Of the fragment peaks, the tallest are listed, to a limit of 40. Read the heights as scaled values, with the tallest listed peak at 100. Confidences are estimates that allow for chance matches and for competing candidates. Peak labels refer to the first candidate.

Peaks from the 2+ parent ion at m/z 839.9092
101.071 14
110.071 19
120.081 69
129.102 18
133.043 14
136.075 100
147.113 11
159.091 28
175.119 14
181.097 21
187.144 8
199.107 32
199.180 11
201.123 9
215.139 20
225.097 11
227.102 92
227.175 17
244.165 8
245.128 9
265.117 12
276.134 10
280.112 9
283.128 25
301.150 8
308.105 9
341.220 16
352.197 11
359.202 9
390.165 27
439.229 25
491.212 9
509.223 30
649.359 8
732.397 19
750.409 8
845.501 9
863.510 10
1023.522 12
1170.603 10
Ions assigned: y2 +YT 283.128; y4 +PE 509.223; b2 +IT 215.139; b3 +H 352.197; b4 +S 439.229; b6 +PL 649.359; b7 +T 750.409; b8 +I 863.510; b9 +C(+57.02) 1023.522; b10 +F 1170.603; y2-H2O 265.117; y4-H2O 491.212; b7-H2O 732.397; b8-H2O 845.501; a2 187.144; int PE-CO 199.107; int HS 225.097; int PE 227.102; int FP 245.128; int C(+57.02)F-CO 280.112; int C(+57.02)F 308.105; int PEY 390.165; Imm-H 110.071; Imm-F 120.081; Imm-C(cam) 133.043; Imm-Y 136.075
First choice: ITHSPLTIC(+57.02)FPEYT (99%)
Formula: C77H115N17O23S
Theoretical neutral mass: 1677.8072 Da
Share of listed intensity explained: 76%
Cleavages seen: 9 of 13
Protein match: Guanine nucleotide-binding protein G(i) subunit alpha-2 (GNAI2, P04899)
Position in protein: 279-292
Observed mass: 1677.804 Da
Termini: one end was not made by the enzyme

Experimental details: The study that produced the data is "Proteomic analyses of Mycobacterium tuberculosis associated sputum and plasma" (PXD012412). Organisms in this study: Mycobacterium tuberculosis and Homo sapiens. Sample details: extract: FASP tryptic digest. Enzyme used for proteolysis: trypsin. Setup: Q Exactive, HCD.